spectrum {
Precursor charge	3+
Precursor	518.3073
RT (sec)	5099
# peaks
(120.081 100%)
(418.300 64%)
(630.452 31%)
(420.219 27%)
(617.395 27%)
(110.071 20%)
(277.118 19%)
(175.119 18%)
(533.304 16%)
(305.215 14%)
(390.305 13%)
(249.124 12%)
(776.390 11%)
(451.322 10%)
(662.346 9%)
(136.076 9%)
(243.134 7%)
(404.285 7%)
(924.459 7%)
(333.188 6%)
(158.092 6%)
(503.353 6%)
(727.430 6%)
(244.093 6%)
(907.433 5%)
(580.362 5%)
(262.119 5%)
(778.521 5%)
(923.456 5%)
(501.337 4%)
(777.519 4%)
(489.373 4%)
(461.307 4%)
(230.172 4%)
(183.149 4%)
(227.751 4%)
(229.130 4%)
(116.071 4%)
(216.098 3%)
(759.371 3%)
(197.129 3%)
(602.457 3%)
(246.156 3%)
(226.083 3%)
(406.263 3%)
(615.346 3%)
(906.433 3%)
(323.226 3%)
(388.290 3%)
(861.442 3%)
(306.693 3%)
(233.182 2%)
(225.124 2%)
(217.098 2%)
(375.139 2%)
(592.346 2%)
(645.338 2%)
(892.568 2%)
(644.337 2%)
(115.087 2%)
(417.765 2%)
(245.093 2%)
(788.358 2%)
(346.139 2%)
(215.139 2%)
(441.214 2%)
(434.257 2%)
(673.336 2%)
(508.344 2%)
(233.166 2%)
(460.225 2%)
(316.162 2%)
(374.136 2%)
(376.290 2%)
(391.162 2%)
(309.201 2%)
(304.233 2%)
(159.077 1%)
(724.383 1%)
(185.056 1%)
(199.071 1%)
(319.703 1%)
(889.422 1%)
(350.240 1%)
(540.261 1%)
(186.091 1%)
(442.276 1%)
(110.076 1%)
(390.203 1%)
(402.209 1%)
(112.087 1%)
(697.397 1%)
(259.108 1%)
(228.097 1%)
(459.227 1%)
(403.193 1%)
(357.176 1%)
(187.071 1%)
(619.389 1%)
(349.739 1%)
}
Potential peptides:
1. (+304.21)-LVIFNELSSAR | 0.99
Mods: a TMTpro tag on the N-terminus; Chemical formula: C64[13C]7H118N16[15N]2O20; Precursor mass error: +3.6 ppm; Protein's organism: Homo sapiens
Fragment assignments: 120.081 [imm F], 418.300 [b(1)], 630.452 [b(3)], 420.219 [y(4)], 175.119 [y(1)], 533.304 [y(5)], 305.215 [tag ion], 390.305 [a(1)], 776.390 [y(7)], 662.346 [y(6)], 243.134 [int(EL)], 333.188 [y(3)], 158.092 [y(1)-NH3], 244.093 [int(NE)], 262.119 [int(FN)], 923.456 [y(8)], 777.519 [b(4)], 489.373 [a(2)], 229.130 [y(2)-NH3], 216.098 [int(NE-CO)], 602.457 [a(3)], 246.156 [y(2)], 226.083 [int(NE-H2O)], 906.433 [y(8)-NH3], 225.124 [int(EL-H2O)], 644.337 [y(6)-H2O], 215.139 [int(EL-CO)], 316.162 [y(3)-NH3], 391.162 [int(FNE)], 159.077 [int(SA)], 402.209 [y(4)-H2O], 112.087 [imm R-NH3], 403.193 [y(4)-NH3], 357.176 [int(NEL)]

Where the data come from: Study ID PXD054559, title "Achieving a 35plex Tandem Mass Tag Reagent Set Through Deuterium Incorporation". The biological source of the sample is Homo sapiens. The sample: material: cells. The proteins underwent trypsin digestion. Peptides were fragmented with HCD.